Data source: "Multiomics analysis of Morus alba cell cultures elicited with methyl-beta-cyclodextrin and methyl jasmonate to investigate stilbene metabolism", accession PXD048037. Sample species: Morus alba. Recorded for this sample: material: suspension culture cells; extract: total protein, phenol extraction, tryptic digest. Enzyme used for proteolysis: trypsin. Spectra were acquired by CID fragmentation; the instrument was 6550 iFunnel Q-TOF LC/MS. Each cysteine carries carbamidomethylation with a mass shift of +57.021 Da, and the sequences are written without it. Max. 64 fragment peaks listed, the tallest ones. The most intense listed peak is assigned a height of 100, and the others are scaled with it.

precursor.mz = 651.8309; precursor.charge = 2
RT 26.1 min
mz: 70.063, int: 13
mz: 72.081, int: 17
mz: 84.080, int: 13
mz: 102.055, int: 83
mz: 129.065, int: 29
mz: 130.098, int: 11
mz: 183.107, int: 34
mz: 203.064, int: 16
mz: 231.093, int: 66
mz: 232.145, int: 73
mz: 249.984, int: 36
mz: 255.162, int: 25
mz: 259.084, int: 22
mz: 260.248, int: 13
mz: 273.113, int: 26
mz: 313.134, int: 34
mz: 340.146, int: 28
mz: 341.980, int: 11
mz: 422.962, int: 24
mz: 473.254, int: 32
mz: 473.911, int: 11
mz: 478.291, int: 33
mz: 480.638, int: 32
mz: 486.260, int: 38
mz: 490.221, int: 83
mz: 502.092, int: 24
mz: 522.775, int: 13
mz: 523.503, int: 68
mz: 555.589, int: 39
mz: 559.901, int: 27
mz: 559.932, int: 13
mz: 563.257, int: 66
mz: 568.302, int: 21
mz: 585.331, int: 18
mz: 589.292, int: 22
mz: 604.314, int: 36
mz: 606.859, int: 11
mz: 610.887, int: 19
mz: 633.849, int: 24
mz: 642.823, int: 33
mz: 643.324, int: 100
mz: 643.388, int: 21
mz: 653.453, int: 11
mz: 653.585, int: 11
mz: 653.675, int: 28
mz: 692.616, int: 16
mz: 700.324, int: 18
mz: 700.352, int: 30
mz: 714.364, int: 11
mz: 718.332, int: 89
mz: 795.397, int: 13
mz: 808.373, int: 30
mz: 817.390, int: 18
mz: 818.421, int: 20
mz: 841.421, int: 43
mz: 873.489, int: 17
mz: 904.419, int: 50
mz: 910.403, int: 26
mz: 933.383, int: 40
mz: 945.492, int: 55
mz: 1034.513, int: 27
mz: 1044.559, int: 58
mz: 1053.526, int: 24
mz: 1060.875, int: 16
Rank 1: EEVKVEVEEGR
P(correct): 0.99
Chemical formula: C54H91N15O22
Precursor error: +0.7 ppm
Cleavages seen: 7 of 10
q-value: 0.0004
Measured neutral mass: 1301.647 Da
Peak labels:
232.145 y2 +GR
490.221 y4 +EE
589.292 y5 +V
718.332 y6 +E
817.390 y7 +V
945.492 y8 +K
473.254 y8++
1044.559 y9 +V
486.260 b4
585.331 b5 +V
714.364 b6 +E
700.324 y6-H2O
340.146 b3-H2O
568.302 b5-NH3
1053.526 b9-H2O
102.055 a1
231.093 a2
642.823 prec-H2O++
643.324 prec-NH3++
72.081 Imm-V
84.080 Imm-K-NH3